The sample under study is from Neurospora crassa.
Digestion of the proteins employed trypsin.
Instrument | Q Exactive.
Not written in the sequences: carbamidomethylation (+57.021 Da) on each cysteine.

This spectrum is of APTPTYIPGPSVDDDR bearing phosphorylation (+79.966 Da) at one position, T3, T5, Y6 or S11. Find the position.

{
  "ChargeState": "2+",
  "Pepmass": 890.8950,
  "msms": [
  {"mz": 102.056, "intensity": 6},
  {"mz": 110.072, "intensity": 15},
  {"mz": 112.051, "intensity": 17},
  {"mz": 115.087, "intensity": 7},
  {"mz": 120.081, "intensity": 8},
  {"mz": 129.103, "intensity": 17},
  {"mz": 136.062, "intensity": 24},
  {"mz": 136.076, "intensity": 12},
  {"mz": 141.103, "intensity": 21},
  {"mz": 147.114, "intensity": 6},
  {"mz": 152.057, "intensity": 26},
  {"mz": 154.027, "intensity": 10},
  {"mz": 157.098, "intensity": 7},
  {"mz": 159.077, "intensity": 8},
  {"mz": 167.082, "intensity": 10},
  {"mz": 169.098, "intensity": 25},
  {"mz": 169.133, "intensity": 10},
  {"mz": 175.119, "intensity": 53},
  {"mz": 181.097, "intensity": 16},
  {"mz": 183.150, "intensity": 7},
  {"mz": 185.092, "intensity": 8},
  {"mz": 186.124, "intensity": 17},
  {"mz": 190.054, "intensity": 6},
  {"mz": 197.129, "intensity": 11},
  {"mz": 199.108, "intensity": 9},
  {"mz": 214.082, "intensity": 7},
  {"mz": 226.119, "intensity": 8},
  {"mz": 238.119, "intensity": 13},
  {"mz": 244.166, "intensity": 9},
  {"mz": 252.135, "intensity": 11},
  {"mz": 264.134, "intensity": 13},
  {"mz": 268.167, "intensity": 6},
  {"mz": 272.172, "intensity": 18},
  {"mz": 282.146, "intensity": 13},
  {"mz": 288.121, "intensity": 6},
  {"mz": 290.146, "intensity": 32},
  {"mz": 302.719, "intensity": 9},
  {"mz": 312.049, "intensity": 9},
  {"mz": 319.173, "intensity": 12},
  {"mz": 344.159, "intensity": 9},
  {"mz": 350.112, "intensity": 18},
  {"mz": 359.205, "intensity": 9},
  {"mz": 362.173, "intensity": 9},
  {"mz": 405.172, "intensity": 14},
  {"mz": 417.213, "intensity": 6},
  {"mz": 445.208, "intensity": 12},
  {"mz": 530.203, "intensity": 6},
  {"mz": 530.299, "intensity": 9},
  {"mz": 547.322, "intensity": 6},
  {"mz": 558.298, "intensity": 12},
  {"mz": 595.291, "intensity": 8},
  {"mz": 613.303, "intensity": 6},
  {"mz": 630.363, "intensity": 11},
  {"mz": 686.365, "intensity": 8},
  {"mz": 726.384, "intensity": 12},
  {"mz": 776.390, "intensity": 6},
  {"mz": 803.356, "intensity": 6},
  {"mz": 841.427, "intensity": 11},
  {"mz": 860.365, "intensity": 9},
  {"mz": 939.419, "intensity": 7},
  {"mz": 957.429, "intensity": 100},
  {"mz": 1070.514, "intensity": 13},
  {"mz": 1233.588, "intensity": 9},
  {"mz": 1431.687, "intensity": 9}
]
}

Fits T3, not T5: b3 at 350.112 and y13 at 1431.687. What is seen for b3 at 350.112, y11 at 1233.588 and y13 at 1431.687 fits T3 and does not fit Y6. Modification at T3 explains b3 at 350.112, y9 at 957.429 and y10 at 1070.514; modification at S11 does not. T3 carries the modification: APT[Phospho]PTYIPGPSVDDDR.

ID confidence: 0.99
What each peak is: imm(Y) 136.076, a2 141.103, internal PS-CO 157.098, internal PS-H2O 167.082, b2 169.098, y1 175.119, internal PT-H2O 181.097, internal PS 185.092, internal PT 199.108, b3-H3PO4 252.135, internal IPG 268.167, y2 290.146, internal PTY-H2O 344.159, b3 350.112, internal PTY 362.173, y3 405.172, b5-H2O 530.203, b6-H3PO4 613.303, b7-H3PO4 726.384, y7 803.356, y8 860.365, y9-H2O 939.419, y9 957.429, y10 1070.514, y11 1233.588, y13 1431.687